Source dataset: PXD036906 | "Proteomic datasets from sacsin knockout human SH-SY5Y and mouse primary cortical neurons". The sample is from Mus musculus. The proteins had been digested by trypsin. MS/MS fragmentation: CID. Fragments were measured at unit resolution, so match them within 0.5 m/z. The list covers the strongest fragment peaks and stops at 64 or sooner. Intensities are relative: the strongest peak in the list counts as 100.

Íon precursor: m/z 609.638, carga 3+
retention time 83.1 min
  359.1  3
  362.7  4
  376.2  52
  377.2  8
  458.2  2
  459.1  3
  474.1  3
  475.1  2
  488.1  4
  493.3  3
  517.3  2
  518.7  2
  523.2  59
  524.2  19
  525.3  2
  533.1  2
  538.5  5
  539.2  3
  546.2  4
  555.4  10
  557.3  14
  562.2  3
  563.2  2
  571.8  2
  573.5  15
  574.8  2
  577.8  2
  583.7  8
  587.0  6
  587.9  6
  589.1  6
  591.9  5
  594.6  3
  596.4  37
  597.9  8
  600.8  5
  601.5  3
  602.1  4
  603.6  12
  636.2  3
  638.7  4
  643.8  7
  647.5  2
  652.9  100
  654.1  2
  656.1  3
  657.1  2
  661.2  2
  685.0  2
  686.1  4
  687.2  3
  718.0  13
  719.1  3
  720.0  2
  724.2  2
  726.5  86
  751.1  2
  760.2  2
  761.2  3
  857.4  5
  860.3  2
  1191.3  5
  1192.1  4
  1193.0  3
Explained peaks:
mz,ion
376.2,y1
523.2,y2
636.2,y3
555.4,y7++
459.1,b3
546.2,b4
488.1,b8++
1191.3,b10
596.4,b10++
652.9,b11++
726.5,b12++
377.2,y1 M+1
524.2,y2 M+1
1192.1,b10 M+1
Match: (+229.16)-GDGSGDPC(+57.02)TDLFK(+229.16)
ID confidence: 0.99
Could also be: nothing close
Chemical formula: C72[13C]8H125N17[15N]2O27S
Explained intensity: 66%
Backbone bonds with an ion: 7 of 12
From protein: TP53-regulated inhibitor of apoptosis 1 (Triap1, Q9D8Z2)
Position in protein: 30-42
Taxon: Mus musculus
Precursor neutral mass: 1825.892 Da
Residues the ladder does not order: G1-G3, G5-D6, P7-C8, T9-D10